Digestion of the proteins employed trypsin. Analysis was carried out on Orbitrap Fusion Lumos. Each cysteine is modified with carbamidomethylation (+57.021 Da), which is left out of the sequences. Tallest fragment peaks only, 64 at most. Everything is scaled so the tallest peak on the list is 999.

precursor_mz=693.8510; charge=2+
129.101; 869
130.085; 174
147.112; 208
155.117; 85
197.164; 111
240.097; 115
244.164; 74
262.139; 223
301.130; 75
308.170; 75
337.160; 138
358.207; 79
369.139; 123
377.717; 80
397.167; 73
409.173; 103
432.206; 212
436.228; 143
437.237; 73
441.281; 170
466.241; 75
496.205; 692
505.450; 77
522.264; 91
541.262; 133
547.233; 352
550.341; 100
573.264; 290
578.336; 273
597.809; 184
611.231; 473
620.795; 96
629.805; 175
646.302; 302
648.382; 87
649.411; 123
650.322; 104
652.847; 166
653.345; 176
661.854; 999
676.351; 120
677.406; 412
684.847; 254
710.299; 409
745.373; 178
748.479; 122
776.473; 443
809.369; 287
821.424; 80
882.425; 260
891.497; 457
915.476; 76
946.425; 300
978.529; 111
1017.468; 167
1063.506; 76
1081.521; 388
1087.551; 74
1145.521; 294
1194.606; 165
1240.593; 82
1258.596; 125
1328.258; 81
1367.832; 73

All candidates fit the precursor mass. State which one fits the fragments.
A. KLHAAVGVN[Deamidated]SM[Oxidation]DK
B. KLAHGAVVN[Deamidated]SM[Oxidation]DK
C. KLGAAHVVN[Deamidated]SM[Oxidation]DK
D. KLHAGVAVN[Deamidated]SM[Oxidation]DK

Option C, KLGAAHVVN[Deamidated]SM[Oxidation]DK. Count the b and y ions that match: 16 for A, 18 for B, 21 for C and 16 for D.

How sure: 99%
Peak identities: 147.112 = y1 | 262.139 = y2 | 409.173 = y3 | 496.205 = y4 | 611.231 = y5 | 710.299 = y6 | 809.369 = y7 | 946.425 = y8 | 1017.468 = y9 | 1145.521 = y11 | 573.264 = y11 2+ | 1258.596 = y12 | 629.805 = y12 2+ | 441.281 = b5 | 578.336 = b6 | 677.406 = b7 | 776.473 = b8 | 891.497 = b9 | 978.529 = b10 | 1240.593 = b12 | 620.795 = b12 2+ | 129.101 = y1-H2O | 130.085 = y1-NH3 | 432.206 = y4-CH4SO | 547.233 = y5-CH4SO | 646.302 = y6-CH4SO | 745.373 = y7-CH4SO | 882.425 = y8-CH4SO | 1081.521 = y11-CH4SO | 541.262 = y11-CH4SO 2+ | 1194.606 = y12-CH4SO | 597.809 = y12-CH4SO 2+ | 550.341 = a6 | 649.411 = a7 | 748.479 = a8 | 661.854 = p-CH4SO 2+ | 684.847 = p-H2O 2+ | 308.170 = AHV internal | 337.160 = GAAH internal